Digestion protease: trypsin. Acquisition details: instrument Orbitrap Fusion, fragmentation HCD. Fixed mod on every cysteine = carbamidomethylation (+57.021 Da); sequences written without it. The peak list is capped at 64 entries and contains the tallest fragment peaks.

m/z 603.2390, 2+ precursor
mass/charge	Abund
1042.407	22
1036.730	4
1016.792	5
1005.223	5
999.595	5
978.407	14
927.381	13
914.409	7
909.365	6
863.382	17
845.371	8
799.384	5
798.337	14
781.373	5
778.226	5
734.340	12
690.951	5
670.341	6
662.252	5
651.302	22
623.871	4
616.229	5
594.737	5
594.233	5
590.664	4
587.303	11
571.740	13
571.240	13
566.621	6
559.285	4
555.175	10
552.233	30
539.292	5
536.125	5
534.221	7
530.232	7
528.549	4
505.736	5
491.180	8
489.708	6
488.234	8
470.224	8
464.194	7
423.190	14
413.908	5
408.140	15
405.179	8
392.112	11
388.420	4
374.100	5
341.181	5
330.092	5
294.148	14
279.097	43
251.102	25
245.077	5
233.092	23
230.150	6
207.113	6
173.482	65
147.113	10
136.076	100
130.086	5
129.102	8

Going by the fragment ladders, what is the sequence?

Precursor neutral mass is 1204.463 Da (m/z 603.2390, charge state 2+).

Reading the y ions from the C-terminus, with water plus a proton (19.018) as the start:
y1 147.113: +128.095 = K
y2 294.148: +147.035 = M(+15.99)
y3 423.190: +129.042 = E
y4 552.233: +129.043 = E
y5 651.302: +99.069 = V
y6 798.337: +147.035 = M(+15.99)
y7 927.381: +129.044 = E
y8 1042.407: +115.026 = D
What is left from the last y ion to MH+: 163.06 = Y

b series, reading in from the N-terminus, initial value a proton (1.007):
b2 279.097: +278.090 = a mass that would fit D + Y, or F + M, or M + M(+15.99)
b3 408.140: +129.043 = E
b4 555.175: +147.035 = M(+15.99)

The sequence assigned to this spectrum is YDEM[+15.9949]VEEM[+15.9949]K, and its computed mass is 1204.463 Da.

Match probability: 99%
Fragment ions:
129.102	y1-H2O
130.086	y1-NH3
136.076	imm(Y)
147.113	y1
230.150	y2-CH4SO
245.077	DE internal
251.102	a2
279.097	b2
294.148	y2
374.100	DEM[+15.9949]-H2O internal
392.112	DEM[+15.9949] internal
405.179	y3-H2O
408.140	b3
423.190	y3
464.194	y7²⁺
488.234	y4-CH4SO
491.180	b4-CH4SO
534.221	y4-H2O
552.233	y4
555.175	b4
571.240	parent-CH4SO²⁺
571.740	parent-CH4SO²⁺ 13C
587.303	y5-CH4SO
594.233	parent-H2O²⁺
594.737	parent-H2O²⁺ 13C
651.302	y5
734.340	y6-CH4SO
798.337	y6
863.382	y7-CH4SO
909.365	y7-H2O
927.381	y7
978.407	y8-CH4SO
1042.407	y8